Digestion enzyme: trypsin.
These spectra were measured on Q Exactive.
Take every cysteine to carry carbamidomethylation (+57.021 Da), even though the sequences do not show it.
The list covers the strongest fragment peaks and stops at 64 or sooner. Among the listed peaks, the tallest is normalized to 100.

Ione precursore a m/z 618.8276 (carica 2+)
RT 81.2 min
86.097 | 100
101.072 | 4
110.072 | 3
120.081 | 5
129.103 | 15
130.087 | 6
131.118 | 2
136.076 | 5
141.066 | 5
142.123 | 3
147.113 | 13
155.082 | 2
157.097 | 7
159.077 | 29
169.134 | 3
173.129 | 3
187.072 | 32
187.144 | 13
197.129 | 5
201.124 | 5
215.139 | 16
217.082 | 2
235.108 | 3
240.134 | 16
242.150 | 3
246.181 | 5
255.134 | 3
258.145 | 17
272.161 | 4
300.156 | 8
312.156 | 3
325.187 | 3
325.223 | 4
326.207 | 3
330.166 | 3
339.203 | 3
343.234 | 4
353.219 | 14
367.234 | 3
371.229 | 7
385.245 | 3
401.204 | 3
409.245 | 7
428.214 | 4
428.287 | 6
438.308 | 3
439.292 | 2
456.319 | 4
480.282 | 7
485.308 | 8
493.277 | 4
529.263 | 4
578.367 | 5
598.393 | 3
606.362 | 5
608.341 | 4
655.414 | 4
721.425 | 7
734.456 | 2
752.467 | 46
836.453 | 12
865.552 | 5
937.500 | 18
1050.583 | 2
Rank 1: DALTDLQAYVK (confidence 99%)
Elemental formula: C55H89N13O19 | Monoisotopic mass: 1235.6398 Da | Share of listed intensity explained: 60% | Bond coverage: 9 of 10 | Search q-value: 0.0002 | Measured neutral mass: 1235.641 Da
Annotated peaks: 86.097 Imm-L/I, 187.072 b2, 159.077 a2, 937.500 y8, 215.139 int. LT, 129.103 y1-H2O, 147.113 y1, 187.144 int. LT-CO, 836.453 y7, 300.156 b3, 721.425 y6, 480.282 y4, 409.245 y3, 130.087 y1-NH3, 136.076 Imm-Y, 246.181 y2, 197.129 int. LT-H2O, 428.214 int. DLQA, 608.341 y5, 101.072 Imm-Q, 272.161 a3, 242.150 int. LQ, 312.156 int. LTD-H2O, 401.204 b4, 330.166 int. LTD, 235.108 int. AY, 217.082 int. TD, 1050.583 y9